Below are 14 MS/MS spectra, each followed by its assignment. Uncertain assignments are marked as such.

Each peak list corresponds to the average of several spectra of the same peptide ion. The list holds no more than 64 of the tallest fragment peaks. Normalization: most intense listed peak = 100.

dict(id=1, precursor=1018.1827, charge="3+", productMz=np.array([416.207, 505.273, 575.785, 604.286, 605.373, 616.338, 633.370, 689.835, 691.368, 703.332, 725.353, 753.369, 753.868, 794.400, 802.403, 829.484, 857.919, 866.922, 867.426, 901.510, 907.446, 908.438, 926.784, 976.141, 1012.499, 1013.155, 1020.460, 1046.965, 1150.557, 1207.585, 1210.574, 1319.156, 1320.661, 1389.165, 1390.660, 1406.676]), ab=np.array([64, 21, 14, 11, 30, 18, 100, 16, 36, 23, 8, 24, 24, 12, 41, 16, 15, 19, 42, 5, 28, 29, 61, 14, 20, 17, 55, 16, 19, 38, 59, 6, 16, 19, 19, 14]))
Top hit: KFPFIPVGDMSGEVVELGSGVTDFKPGDK
ID confidence: good
Close rivals: none
Calculated monoisotopic mass: 3051.5263 Da
Bonds covered: 11 of 28
Peaks accounted for: y(4) (416.207), y(6) (691.368), y(8) (907.446), y(11) (1150.557), y(11)++ (575.785), y(12) (1207.585), y(12)++ (604.286), y(13) (1320.661), y(14)++ (725.353), y(24)++ (1210.574), y(27)++ (1389.165), b(5) (633.370), b(7) (829.484), b(13)++ (703.332), b(15)++ (802.403), b(16)++ (866.922), b(25)++ (1319.156), y(18)-H2O++ (908.438), b(5)-NH3 (616.338), b(16)-H2O++ (857.919), a(5) (605.373), parent-NH3+++ (1012.499), internal FPFI (505.273)

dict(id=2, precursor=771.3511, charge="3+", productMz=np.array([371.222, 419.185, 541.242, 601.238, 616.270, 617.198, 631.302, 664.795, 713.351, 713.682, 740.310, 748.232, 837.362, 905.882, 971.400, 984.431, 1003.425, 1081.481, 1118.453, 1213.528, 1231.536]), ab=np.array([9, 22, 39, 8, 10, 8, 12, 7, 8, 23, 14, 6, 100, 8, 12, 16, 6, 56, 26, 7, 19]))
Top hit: GVTIMEGDAEDLPFPTDSFDR
ID confidence: good
Close rivals: none
Calculated monoisotopic mass: 2311.0314 Da
Bonds covered: 9 of 20
Peaks accounted for: y(6) (740.310), y(7) (837.362), y(7)++ (419.185), y(8) (984.431), y(9) (1081.481), y(9)++ (541.242), y(16)++ (905.882), y(17)++ (971.400), b(4) (371.222), b(6) (631.302), b(10) (1003.425), b(11) (1118.453), b(12) (1231.536), b(12)-H2O (1213.528)

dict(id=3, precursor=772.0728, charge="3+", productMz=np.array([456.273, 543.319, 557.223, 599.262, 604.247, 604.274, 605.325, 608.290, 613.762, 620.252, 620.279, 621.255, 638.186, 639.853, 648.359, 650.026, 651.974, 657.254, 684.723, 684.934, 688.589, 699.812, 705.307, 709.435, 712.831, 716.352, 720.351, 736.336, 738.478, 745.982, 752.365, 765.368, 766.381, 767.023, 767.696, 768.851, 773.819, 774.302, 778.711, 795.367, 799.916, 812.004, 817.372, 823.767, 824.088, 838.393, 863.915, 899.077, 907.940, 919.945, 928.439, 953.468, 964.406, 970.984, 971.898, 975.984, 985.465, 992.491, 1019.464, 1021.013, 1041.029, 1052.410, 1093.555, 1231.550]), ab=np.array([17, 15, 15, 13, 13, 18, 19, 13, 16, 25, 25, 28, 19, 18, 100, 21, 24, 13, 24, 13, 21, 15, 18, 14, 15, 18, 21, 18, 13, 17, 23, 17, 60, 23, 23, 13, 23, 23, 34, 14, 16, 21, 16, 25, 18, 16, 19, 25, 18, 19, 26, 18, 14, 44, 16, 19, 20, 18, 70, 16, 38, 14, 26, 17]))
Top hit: KFVTENQGDPDLRPEQILSK
ID confidence: good
Close rivals: none
Calculated monoisotopic mass: 2313.1965 Da
Bonds covered: 7 of 19
Peaks accounted for: y(11)++ (648.359), y(16)++ (919.945), y(19)++ (1093.555), b(5) (605.325), b(9) (1019.464), b(11) (1231.550), b(15)++ (863.915), b(18)++ (1041.029), y(11)-NH3++ (639.853), b(17)-NH3++ (975.984), parent-NH3+++ (766.381)

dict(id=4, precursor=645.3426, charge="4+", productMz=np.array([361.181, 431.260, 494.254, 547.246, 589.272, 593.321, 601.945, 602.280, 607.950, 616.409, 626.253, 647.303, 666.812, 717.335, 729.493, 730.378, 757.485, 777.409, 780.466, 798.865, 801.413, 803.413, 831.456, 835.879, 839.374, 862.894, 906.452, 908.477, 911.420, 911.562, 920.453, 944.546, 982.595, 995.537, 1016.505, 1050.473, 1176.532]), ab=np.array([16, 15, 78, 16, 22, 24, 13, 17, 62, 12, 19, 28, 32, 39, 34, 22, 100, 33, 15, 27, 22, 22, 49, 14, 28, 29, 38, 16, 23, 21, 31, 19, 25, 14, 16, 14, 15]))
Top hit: KVVIFGLPGAYTGVC[Carbamidomethyl]SQAHVPSYK
ID confidence: firm
Close rivals: none
Calculated monoisotopic mass: 2577.3414 Da
Bonds covered: 12 of 23
Peaks accounted for: y(4) (494.254), y(5) (593.321), y(6) (730.378), y(7) (801.413), y(9) (1016.505), y(10) (1176.532), y(12)++ (666.812), y(13)++ (717.335), y(14)++ (798.865), y(16)++ (862.894), y(17)++ (911.420), y(17)+++ (607.950), b(7) (757.485), b(9) (911.562), b(10) (982.595), a(7) (729.493), internal IFGL (431.260), internal PGAYTG (547.246)

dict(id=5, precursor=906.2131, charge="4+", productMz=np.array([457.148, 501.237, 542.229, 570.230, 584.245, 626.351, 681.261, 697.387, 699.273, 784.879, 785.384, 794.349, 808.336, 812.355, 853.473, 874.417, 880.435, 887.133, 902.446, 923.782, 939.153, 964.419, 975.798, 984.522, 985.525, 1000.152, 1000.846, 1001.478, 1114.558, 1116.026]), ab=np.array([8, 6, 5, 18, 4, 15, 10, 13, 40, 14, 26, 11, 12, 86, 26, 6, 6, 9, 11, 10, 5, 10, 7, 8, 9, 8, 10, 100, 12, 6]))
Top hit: KAC[Carbamidomethyl]DFWGVPSTDVLRPTVEAIASHMGVAPSGIPR
ID confidence: tentative
Close rivals: none
Peaks accounted for: y(6) (626.351), y(7) (697.387), y(9) (853.473), y(10) (984.522), y(29)+++ (1000.846), b(6) (808.336), b(8) (964.419), b(25)+++ (923.782), b(27)+++ (975.798), y(10) iso1 (985.525)

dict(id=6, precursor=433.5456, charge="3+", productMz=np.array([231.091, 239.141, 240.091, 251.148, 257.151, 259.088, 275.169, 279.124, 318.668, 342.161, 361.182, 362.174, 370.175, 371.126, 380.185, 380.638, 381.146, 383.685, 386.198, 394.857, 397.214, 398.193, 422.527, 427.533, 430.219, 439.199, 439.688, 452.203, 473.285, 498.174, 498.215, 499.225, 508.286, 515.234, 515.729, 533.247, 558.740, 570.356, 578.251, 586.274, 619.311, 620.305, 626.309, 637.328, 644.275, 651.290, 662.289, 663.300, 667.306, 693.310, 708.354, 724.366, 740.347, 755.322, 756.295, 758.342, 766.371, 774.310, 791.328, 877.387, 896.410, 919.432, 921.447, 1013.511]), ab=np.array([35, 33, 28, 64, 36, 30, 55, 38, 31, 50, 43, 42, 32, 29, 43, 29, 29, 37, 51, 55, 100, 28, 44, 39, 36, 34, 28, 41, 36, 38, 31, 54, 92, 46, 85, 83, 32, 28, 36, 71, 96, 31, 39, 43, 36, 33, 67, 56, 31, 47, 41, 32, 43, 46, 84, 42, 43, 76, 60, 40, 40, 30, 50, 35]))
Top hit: HLEKEEEEQK
ID confidence: firm
Close rivals: none
Calculated monoisotopic mass: 1297.6150 Da
Bonds covered: 6 of 9
Peaks accounted for: y(2) (275.169), y(4) (533.247), y(5) (662.289), y(6) (791.328), y(7) (919.432), b(2) (251.148), b(3) (380.185), b(4) (508.286), b(5) (637.328), b(6) (766.371), b(6)++ (383.685), y(3)-H2O (386.198), y(4)-H2O (515.234), y(5)-H2O (644.275), y(6)-NH3 (774.310), y(8)-H2O++ (515.729), b(3)-H2O (362.174), b(5)-H2O (619.311), b(5)-NH3 (620.305), b(7)-H2O (877.387), b(7)-H2O++ (439.199), b(7)-NH3++ (439.688), parent-H2O+++ (427.533), internal EE-CO (231.091), internal EE (259.088), y(5) iso1 (663.300)

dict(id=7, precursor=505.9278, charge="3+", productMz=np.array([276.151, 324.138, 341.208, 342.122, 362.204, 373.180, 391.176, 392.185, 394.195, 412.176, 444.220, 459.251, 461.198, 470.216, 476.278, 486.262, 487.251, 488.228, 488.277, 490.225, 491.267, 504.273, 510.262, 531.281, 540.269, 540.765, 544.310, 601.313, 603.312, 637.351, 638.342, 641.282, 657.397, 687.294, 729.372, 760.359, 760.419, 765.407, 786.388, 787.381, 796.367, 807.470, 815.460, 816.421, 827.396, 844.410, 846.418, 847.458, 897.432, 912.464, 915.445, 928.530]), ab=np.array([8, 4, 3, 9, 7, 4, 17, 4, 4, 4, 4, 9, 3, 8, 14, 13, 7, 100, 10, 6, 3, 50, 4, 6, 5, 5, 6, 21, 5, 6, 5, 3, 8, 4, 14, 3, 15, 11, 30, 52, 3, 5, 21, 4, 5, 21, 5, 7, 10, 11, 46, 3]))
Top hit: KFDLPEGGAIPDEK
ID confidence: firm
Close rivals: none
Calculated monoisotopic mass: 1514.7617 Da
Bonds covered: 8 of 13
Peaks accounted for: y(2) (276.151), y(3) (391.176), y(4) (488.228), y(7) (729.372), y(8) (786.388), b(4) (504.273), b(7) (787.381), b(7)++ (394.195), b(8) (844.410), b(9) (915.445), y(4)-H2O (470.216), b(3)-H2O (373.180), b(4)-H2O (486.262), b(4)-NH3 (487.251), b(9)-H2O (897.432), a(4) (476.278), a(8) (816.421), internal PDE (342.122), internal PEGGA (412.176), y(3) iso1 (392.185)

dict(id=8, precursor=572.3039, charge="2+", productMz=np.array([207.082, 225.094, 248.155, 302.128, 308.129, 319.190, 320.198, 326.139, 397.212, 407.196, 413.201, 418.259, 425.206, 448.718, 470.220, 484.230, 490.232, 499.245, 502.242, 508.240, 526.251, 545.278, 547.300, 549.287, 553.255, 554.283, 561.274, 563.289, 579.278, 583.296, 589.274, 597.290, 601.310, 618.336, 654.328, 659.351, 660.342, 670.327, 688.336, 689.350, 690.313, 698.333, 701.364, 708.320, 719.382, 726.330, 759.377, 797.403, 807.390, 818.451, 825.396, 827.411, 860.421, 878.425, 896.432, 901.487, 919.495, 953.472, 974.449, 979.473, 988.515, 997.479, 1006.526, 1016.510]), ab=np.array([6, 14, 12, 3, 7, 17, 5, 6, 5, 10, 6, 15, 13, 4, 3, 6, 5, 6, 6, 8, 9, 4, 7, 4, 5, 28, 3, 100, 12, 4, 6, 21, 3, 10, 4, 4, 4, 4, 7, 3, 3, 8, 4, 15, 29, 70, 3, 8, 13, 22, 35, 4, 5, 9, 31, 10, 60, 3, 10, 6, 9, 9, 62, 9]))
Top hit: HSTVTAEVATK
ID confidence: firm
Close rivals: none
Calculated monoisotopic mass: 1142.5932 Da
Bonds covered: 10 of 10
Peaks accounted for: y(2) (248.155), y(3) (319.190), y(4) (418.259), y(5) (547.300), y(6) (618.336), y(7) (719.382), y(8) (818.451), y(9) (919.495), y(10) (1006.526), b(2) (225.094), b(3) (326.139), b(4) (425.206), b(5) (526.251), b(6) (597.290), b(7) (726.330), b(8) (825.396), b(8)++ (413.201), b(9) (896.432), b(9)++ (448.718), b(10) (997.479), b(10)++ (499.245), y(6)-NH3 (601.310), y(7)-H2O (701.364), y(9)-H2O (901.487), y(10)-H2O (988.515), b(2)-H2O (207.082), b(3)-H2O (308.129), b(4)-H2O (407.196), b(5)-H2O (508.240), b(6)-H2O (579.278), b(7)-H2O (708.320), b(8)-H2O (807.390), b(9)-H2O (878.425), b(10)-H2O (979.473), b(10)-H2O++ (490.232), a(4) (397.212), a(7) (698.333), a(8) (797.403), parent-H2O++ (563.289), internal TAE (302.128), y(3) iso1 (320.198)

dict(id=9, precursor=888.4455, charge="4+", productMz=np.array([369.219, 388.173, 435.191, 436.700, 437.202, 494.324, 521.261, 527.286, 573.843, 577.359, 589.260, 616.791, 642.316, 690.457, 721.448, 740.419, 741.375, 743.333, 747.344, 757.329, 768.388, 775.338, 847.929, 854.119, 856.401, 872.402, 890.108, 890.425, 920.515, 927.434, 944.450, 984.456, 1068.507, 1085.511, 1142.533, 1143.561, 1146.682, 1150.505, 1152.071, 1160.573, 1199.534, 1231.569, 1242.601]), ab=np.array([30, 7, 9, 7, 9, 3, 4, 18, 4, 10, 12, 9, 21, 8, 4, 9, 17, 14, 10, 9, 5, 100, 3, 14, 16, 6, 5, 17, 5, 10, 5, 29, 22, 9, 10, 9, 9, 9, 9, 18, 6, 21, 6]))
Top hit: HPAEPGWPPVYPVGPLILQSESGGTGADVDGTPPR
ID confidence: firm
Close rivals: none
Calculated monoisotopic mass: 3549.7528 Da
Bonds covered: 17 of 34
Peaks accounted for: y(3) (369.219), y(5) (527.286), y(6) (642.316), y(7) (741.375), y(8) (856.401), y(9) (927.434), y(10) (984.456), y(11) (1085.511), y(12) (1142.533), y(13) (1199.534), y(24)++ (1160.573), b(4) (435.191), b(6) (589.260), b(7) (775.338), b(7)++ (388.173), b(8) (872.402), b(8)++ (436.700), b(10) (1068.507), b(11) (1231.569), b(16)++ (847.929), y(24)-NH3++ (1152.071), b(7)-H2O (757.329), a(7) (747.344), internal PVGPLI (577.359)

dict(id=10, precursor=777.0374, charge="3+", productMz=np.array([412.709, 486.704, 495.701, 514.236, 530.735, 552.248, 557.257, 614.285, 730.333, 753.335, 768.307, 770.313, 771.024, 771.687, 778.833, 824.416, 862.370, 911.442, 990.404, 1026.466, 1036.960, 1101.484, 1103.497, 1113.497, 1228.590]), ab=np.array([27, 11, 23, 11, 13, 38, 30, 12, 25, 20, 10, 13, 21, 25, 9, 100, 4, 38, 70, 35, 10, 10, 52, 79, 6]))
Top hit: KQQDTEMELISDSPIQDHSK
ID confidence: good
Close rivals: none
Calculated monoisotopic mass: 2328.0904 Da
Bonds covered: 9 of 19
Peaks accounted for: y(5) (614.285), y(7) (824.416), y(7)++ (412.709), y(8) (911.442), y(9) (1026.466), y(10) (1113.497), y(10)++ (557.257), y(18)++ (1036.960), b(6) (730.333), b(8) (990.404), b(8)++ (495.701), b(9) (1103.497), b(9)++ (552.248), b(13)++ (753.335), b(8)-H2O++ (486.704), parent-H2O+++ (771.024)

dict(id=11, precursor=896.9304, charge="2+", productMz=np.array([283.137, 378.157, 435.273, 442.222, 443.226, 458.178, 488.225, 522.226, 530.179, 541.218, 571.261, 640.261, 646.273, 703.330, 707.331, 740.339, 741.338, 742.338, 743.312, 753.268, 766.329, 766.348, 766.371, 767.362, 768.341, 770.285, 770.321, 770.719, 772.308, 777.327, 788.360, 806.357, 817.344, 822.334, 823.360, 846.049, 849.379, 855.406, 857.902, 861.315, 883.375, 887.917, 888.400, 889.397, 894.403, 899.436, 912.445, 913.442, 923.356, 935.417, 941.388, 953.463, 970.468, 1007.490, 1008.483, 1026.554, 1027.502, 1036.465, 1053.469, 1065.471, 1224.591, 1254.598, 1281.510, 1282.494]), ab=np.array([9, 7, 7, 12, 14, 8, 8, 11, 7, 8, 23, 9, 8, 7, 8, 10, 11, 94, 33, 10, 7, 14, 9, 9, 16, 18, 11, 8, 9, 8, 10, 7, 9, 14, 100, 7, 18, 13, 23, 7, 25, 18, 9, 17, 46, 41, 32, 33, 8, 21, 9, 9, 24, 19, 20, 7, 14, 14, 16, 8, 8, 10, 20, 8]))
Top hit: LAEQESQLAGPFSEMR
ID confidence: firm
Close rivals: none
Calculated monoisotopic mass: 1791.8461 Da
Bonds covered: 8 of 15
Peaks accounted for: y(4) (522.226), y(6) (766.348), y(7) (823.360), y(8) (894.403), y(9) (1007.490), y(13)++ (740.339), b(4) (442.222), b(5) (571.261), b(8) (899.436), b(9) (970.468), b(10) (1027.502), y(7)-NH3 (806.357), b(7)-H2O (768.341), b(9)-NH3 (953.463), b(12)-NH3 (1254.598), parent-H2O++ (887.917), parent-NH3++ (888.400), internal AEQE (458.178), y(6) iso1 (767.362), y(9) iso1 (1008.483)

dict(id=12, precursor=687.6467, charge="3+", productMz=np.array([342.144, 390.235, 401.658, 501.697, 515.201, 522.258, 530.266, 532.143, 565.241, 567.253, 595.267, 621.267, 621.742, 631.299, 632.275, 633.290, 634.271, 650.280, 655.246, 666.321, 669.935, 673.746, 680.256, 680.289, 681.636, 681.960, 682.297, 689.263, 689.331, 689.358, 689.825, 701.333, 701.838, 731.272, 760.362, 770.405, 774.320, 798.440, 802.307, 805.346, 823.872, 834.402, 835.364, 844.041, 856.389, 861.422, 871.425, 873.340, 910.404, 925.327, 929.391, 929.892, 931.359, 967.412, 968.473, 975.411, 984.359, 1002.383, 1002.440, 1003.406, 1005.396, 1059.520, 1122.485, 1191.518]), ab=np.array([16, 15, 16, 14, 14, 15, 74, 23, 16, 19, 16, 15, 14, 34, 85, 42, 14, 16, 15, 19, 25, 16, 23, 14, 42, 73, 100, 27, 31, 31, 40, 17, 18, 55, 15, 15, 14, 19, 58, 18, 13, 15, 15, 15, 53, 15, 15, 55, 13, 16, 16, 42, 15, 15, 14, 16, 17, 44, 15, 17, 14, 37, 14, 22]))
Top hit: KDDGEDAAAEPTTKPSEDGK
ID confidence: good
Close rivals: none
Calculated monoisotopic mass: 2059.9182 Da
Bonds covered: 9 of 19
Peaks accounted for: y(6) (632.275), y(7) (760.362), y(8) (861.422), y(10) (1059.520), y(10)++ (530.266), y(14)++ (701.333), b(7) (731.272), b(8) (802.307), b(8)++ (401.658), b(9) (873.340), b(10) (1002.383), b(10)++ (501.697), b(18)++ (929.391), b(10)-H2O (984.359), a(8) (774.320), parent-H2O+++ (681.636), parent-NH3+++ (681.960), parent-NH3+++ iso1 (682.297), y(14)++ iso1 (701.838)

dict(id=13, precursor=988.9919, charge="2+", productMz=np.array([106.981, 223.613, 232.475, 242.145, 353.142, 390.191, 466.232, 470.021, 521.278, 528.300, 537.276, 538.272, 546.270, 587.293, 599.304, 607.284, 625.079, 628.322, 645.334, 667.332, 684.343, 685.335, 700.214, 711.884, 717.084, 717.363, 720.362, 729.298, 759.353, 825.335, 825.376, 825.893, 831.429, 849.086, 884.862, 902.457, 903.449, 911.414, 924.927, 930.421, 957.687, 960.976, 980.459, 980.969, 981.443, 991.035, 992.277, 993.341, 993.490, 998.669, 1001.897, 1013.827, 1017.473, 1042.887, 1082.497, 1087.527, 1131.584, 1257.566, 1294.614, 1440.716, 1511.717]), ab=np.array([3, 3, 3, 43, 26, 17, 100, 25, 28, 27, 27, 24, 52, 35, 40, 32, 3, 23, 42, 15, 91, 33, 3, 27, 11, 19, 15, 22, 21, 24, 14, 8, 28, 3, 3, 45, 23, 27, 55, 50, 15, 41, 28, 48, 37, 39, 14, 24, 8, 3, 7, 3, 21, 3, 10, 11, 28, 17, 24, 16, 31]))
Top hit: KAEHAFYLDWAVHSFR
ID confidence: firm
Close rivals: none
Calculated monoisotopic mass: 1975.9693 Da
Bonds covered: 8 of 15
Peaks accounted for: y(4) (546.270), y(5) (645.334), y(7) (902.457), y(8) (1017.473), y(12) (1511.717), y(15)++ (924.927), b(4) (466.232), b(5) (537.276), b(6) (684.343), y(5)-NH3 (628.322), parent-NH3++ (980.459), b(6) iso1 (685.335), y(7) iso1 (903.449), parent-NH3++ iso1 (980.969)

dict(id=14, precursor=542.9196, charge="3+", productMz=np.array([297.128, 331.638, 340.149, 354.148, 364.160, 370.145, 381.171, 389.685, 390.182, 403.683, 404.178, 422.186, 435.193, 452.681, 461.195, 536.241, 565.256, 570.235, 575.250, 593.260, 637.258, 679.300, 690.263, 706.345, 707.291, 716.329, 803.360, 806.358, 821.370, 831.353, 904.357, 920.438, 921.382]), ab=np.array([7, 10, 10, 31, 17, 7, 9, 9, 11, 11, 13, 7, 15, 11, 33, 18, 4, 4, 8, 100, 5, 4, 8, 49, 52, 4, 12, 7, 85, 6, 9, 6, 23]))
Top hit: HFHGNNVDLGTAC[Carbamidomethyl]GK
ID confidence: firm
Close rivals: none
Calculated monoisotopic mass: 1625.7369 Da
Bonds covered: 8 of 14
Organism: Zea mays
Peaks accounted for: y(3) (364.160), y(4) (435.193), y(5) (536.241), y(7) (706.345), y(8) (821.370), y(9) (920.438), b(3) (422.186), b(5)++ (297.128), b(6) (707.291), b(6)++ (354.148), b(7) (806.358), b(7)++ (403.683), b(8) (921.382), b(8)++ (461.195), y(8)-H2O (803.360), b(3)-H2O (404.178), b(6)-NH3 (690.263), b(8)-NH3 (904.357), b(8)-NH3++ (452.681), a(6) (679.300)

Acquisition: Taxon: Zea mays. Fragmented by CID.